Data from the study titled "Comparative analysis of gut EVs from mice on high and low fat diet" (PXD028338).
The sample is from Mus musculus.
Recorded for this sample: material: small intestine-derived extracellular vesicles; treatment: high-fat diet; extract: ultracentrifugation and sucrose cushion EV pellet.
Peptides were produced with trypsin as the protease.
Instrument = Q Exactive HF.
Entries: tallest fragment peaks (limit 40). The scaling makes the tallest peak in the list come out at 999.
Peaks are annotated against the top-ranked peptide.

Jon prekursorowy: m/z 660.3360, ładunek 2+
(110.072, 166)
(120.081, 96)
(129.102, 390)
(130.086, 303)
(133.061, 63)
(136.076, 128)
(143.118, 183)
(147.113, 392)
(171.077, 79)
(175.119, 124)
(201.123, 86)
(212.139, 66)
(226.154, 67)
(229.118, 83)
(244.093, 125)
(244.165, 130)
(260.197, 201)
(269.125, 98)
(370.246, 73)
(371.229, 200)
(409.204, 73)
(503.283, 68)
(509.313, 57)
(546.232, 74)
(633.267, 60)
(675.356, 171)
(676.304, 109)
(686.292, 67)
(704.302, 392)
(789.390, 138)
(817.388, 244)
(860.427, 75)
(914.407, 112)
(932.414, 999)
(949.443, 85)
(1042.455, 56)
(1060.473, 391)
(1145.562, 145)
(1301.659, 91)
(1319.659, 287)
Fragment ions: 932.41 is b8 | 704.30 is b6 | 147.11 is y1 | 1060.47 is b9 | 129.10 is y1-H2O | 130.09 is y1-NH3 | 1319.66 is precursor | 817.39 is b7 | 260.20 is y2 | 371.23 is y3-NH3 | 789.39 is a7 | 244.09 is int DQ | 914.41 is b8-H2O | 676.30 is a6 | 269.13 is b2-NH3 | 201.12 is int LD-CO | 229.12 is int LD | 546.23 is b4 | 370.25 is y3-H2O | 503.28 is y4 | 686.29 is b6-H2O | 633.27 is b5 | 1042.46 is b9-H2O
Interpretation: Q[+0.9840]RMESALDQLK (99%)
Modifications: deamidation on Q1
Chemical formula: C54H94N16O20S
Error: +1.8 ppm
Bonds covered: 7 of 10
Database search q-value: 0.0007